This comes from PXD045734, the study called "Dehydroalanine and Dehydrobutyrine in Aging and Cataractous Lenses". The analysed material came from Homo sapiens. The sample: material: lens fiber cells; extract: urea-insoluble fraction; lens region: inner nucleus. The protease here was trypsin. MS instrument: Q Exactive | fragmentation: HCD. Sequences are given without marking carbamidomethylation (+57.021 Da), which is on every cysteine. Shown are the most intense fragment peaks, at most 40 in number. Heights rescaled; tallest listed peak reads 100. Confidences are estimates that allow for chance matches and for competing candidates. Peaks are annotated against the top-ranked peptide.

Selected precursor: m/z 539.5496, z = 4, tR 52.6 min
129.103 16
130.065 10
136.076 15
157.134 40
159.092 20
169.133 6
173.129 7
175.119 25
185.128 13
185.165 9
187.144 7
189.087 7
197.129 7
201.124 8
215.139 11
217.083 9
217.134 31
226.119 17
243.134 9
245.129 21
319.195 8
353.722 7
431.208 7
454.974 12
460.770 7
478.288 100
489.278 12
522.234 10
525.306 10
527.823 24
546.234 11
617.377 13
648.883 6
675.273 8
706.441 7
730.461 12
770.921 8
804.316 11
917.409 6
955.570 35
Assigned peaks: 478.29: y8^2, 157.13: a2, 955.57: y8, 217.13: int. PF-28, 175.12: y1, 527.82: y9^2, 245.13: int. PF, 159.09: immonium W, 226.12: int. PQ, 617.38: y5, 185.13: b2, 730.46: y6, 489.28: y4, 804.32: int. PFWN[+0.9840]EE, 215.14: int. EI-28, 546.23: int. PFWN[+0.9840], 243.13: int. EI, 675.27: int. PFWN[+0.9840]E, 770.92: y13^2, 319.20: y8^3, 431.21: int. PFW, 197.13: int. VP, 169.13: int. VP-28, 648.88: y11^2
Best hit: ALPFWN[+0.9840]EEIVPQIKEGKR
Confidence: moderate, 65%
Close rivals: ALPFWNEEIVPQIKEGKR selected as M+1 (very weak, 30%)
Measured neutral mass: 2154.169 Da